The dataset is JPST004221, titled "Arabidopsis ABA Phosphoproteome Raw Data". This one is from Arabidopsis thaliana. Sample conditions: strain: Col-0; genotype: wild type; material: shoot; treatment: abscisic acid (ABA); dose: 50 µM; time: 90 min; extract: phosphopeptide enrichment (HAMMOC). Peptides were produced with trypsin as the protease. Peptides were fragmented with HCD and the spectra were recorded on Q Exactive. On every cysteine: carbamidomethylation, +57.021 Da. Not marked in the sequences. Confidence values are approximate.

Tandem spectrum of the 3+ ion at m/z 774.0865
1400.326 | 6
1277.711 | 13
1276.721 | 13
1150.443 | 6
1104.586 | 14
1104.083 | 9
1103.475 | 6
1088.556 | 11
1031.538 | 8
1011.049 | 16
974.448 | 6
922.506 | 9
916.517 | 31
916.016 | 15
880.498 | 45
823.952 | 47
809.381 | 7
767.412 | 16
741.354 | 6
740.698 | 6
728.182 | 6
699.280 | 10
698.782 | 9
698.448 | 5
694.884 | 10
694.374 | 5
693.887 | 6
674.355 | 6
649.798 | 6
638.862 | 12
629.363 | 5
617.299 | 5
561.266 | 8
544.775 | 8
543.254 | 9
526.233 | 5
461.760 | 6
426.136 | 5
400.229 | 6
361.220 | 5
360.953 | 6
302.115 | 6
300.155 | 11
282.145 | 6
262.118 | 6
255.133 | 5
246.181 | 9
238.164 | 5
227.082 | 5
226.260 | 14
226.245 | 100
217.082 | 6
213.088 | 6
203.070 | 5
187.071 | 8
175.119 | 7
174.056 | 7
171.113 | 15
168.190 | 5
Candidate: LGEW[Trp->Kynurenin]ALLEQPYIKDDSVLVK - 40%; or other - 60%
Observed mass: 2319.238 Da
Matched peaks:
823.952 → y14^2+
880.498 → y15^2+
916.517 → y16^2+ M+1
1011.049 → y17^2+
767.412 → y13^2+
916.016 → y16^2+
171.113 → b2
1104.586 → y19^2+ M+1
1276.721 → y11
638.862 → y11^2+
300.155 → b3
246.181 → y2
543.254 → b5-18
1104.083 → y19^2+
561.266 → b5
693.887 → y12-18^2+
674.355 → b6
282.145 → b3-18
694.374 → y12-17^2+